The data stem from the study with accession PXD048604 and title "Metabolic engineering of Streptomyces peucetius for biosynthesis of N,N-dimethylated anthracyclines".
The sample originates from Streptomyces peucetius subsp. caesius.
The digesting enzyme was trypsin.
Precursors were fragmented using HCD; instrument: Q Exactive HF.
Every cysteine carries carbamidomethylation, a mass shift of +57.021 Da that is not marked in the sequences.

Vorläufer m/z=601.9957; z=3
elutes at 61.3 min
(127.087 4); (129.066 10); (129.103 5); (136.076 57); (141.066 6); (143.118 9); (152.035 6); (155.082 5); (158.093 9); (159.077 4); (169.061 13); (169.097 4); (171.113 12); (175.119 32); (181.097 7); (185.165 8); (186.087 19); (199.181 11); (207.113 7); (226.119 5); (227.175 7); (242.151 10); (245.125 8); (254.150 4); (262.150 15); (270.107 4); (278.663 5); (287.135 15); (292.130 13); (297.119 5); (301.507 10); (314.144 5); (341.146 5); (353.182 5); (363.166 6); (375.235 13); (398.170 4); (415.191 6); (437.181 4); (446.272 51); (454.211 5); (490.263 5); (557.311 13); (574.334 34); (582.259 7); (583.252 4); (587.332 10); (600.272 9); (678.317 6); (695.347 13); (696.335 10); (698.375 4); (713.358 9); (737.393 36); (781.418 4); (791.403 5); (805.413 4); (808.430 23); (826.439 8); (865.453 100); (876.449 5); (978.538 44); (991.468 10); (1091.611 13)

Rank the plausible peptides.
GQTGQQLLLGAYQALSR (prob. 0.99)

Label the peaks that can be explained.
129.07 is int. GA, 136.08 is imm Y, 141.07 is int. TG-H2O, 143.12 is int. LG-CO, 158.09 is a2, 159.08 is int. TG, 169.06 is b2-NH3, 171.11 is int. LG, 175.12 is y1, 186.09 is b2, 199.18 is int. LL-CO, 227.18 is int. LL, 242.15 is int. QL, 245.13 is y2-NH3, 262.15 is y2, 270.11 is b3-NH3, 278.66 is y5-H2O(2+), 287.14 is b3, 292.13 is int. YQ, 314.14 is int. GQQ, 363.17 is int. AYQ, 375.24 is y3, 415.19 is int. QTGQ, 446.27 is y4, 574.33 is y5, 582.26 is b6-H2O, 583.25 is b6-NH3, 600.27 is b6, 695.35 is b7-H2O, 696.34 is b7-NH3, 713.36 is b7, 737.39 is y6, 791.40 is y7-NH3, 808.43 is y7, 826.44 is b8, 865.45 is y8, 978.54 is y9, 1091.61 is y10

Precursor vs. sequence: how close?
A theoretical m/z of 601.9952 puts the error at +0.8 ppm.

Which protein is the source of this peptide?
Fumarate reductase/succinate dehydrogenase flavoprotein subunit (OGH68_33750, A0ABY6IG16), residues 170 to 186.